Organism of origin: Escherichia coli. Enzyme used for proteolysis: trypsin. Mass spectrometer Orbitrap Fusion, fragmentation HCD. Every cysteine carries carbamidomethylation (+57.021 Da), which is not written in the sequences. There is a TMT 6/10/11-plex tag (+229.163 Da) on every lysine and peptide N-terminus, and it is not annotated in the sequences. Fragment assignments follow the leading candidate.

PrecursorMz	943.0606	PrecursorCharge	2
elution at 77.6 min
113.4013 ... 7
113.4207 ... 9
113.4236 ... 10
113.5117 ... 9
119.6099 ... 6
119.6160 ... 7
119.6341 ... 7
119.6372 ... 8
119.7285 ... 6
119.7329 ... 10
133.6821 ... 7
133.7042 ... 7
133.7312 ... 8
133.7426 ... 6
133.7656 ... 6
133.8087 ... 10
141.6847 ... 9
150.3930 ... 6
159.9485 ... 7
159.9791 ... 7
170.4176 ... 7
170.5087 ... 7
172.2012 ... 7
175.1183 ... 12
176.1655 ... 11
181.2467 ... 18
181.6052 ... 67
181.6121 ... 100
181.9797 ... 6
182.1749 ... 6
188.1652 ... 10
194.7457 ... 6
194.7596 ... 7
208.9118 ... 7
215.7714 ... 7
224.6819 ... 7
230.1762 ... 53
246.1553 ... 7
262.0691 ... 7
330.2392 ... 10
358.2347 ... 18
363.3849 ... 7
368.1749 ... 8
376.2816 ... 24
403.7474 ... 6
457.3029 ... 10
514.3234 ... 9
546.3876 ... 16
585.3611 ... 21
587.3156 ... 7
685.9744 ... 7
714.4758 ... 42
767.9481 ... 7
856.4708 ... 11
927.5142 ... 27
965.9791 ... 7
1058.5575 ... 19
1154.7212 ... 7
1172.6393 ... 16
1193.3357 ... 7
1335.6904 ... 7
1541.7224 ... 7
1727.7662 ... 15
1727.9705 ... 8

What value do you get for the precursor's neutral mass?
The neutral mass is 1884.107 Da, from (m/z − 1.00728) × 2.

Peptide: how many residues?
Residues: 16.

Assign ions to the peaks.
y1 +K: 376.2816
y3 +GL: 546.3876
y5 +PA: 714.4758
b2 +GA: 358.2347
b3 +V: 457.3029
b4 +G: 514.3234
b5 +A: 585.3611
b8 +AEA: 856.4708
b9 +A: 927.5142
b10 +M: 1058.5575
a2: 330.2392

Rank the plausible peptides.
GAVGAAEAAMIPAGLK (very high)

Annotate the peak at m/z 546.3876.
mz=546.3876; ion=y3; description=the last 3 residues (GLK), charge 1+